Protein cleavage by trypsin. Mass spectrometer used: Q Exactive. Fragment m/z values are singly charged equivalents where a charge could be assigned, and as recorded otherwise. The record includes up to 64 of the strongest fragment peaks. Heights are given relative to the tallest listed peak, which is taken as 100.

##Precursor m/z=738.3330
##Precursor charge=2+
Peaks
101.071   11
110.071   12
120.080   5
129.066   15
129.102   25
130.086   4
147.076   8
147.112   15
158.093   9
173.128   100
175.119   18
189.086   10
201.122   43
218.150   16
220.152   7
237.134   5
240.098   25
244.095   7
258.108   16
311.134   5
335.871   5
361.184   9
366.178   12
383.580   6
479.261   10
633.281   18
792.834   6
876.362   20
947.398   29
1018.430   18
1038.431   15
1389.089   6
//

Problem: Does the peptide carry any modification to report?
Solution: No, there is none to report.

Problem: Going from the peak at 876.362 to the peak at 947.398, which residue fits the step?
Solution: A gap of 71.036 fits alanine (A), residue mass 71.037.

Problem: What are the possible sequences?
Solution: TVEQAANEGNEDAK
Probability: 99%

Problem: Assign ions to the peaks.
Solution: 173.13 a(2), 201.12 b(2), 947.40 y(9), 240.10 internal-EQ-H2O, 129.10 y(1)-H2O, 876.36 y(8), 633.28 y(6), 1018.43 y(10), 218.15 y(2), 258.11 internal-EQ, 147.11 y(1), 101.07 immonium Q, 130.09 y(1)-NH3

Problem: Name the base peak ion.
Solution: The m/z 173.128 peak is a(2), meaning the first 2 residues (TV), charge 1+, minus CO.

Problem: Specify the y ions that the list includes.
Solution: y1, y2, y6, y8, y9 and y10.

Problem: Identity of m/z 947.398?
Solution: The ion y(9) accounts for m/z 947.398: the last 9 residues (ANEGNEDAK), charge 1+.